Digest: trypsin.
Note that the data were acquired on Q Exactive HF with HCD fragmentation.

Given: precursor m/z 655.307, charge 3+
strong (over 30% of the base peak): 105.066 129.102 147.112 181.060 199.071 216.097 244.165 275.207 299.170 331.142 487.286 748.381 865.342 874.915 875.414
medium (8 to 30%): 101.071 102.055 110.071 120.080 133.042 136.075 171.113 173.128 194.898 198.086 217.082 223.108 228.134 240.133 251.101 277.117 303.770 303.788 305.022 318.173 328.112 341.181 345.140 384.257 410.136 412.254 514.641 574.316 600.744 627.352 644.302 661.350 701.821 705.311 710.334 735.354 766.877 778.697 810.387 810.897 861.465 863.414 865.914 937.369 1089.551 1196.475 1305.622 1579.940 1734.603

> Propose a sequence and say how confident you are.
SQESLNSENNLSSSPDKK - 0.99

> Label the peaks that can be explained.
147.112 -> y1+; 275.207 -> y2+; 487.286 -> y4+; 574.316 -> y5+; 661.350 -> y6+; 748.381 -> y7+; 861.465 -> y8+; 1089.551 -> y10+; 1305.622 -> y12+; 710.334 -> y13++; 766.877 -> y14++; 810.387 -> y15++; 874.915 -> y16++; 216.097 -> b2+; 345.140 -> b3+; 129.102 -> y1-H2O+; 701.821 -> y13-NH3++; 865.914 -> y16-H2O++; 198.086 -> b2-H2O+; 199.071 -> b2-NH3+; 328.112 -> b3-NH3+; 217.082 -> int(ES); 228.134 -> int(LN); 341.181 -> int(PDK); 101.071 -> imm(Q); 102.055 -> imm(E); 875.414 -> y16++ iso1

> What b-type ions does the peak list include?
b2 and b3.